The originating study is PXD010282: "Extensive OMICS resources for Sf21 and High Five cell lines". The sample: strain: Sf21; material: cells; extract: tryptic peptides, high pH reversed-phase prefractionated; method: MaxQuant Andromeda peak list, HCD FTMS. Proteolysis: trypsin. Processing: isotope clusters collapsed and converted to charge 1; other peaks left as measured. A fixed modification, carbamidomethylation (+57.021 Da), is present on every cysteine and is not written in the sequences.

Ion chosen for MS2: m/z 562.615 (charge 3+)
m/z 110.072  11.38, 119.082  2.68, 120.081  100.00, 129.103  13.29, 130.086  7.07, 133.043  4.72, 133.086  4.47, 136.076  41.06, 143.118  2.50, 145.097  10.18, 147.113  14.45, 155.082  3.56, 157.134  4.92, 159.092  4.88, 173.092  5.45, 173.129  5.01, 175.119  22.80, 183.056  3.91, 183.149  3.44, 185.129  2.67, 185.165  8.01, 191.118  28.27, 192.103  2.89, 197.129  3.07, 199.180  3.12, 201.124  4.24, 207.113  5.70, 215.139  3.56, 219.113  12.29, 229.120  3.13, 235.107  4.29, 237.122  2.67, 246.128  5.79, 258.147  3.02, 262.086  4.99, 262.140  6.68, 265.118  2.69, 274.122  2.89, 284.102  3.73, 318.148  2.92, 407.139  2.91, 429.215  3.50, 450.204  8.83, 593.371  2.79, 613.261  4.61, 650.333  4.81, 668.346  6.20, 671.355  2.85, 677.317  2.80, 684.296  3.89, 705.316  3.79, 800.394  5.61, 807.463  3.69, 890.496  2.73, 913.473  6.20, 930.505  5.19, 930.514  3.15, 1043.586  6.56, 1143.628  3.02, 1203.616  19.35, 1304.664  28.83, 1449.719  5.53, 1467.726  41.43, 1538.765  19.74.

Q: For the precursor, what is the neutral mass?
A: Evaluating 3 × (m/z − 1.00728) gives 1684.823 Da.

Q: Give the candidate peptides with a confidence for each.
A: FAYTCILEEEVRR
Certainty: 0.99
Lower-ranked matches: -

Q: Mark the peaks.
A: y(1) (175.12) | y(7) (930.51) | y(8) (1043.59) | y(9) (1203.62) | y(10) (1304.66) | y(11) (1467.73) | y(12) (1538.77) | b(2) (219.11) | y(5)-NH3 (671.36) | y(6)-NH3 (800.39) | y(7)-NH3 (913.47) | y(11)-H2O (1449.72) | a(2) (191.12) | int EV-CO (201.12) | int AY-CO (207.11) | int EV (229.12) | int AY (235.11) | int YT-CO (237.12) | int CI-CO (246.13) | int TC (262.09) | int YT (265.12) | int CI (274.12) | imm F (120.08) | imm C(cam) (133.04) | imm Y (136.08)

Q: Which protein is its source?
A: Intermembrane lipid transfer protein Vps13 (LOC118268319, A0A9R0EA62, Spodoptera frugiperda), residues 335 to 347.

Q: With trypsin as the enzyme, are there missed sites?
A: The missed-cleavage count is 1, with no cut after R12.

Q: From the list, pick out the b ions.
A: b2.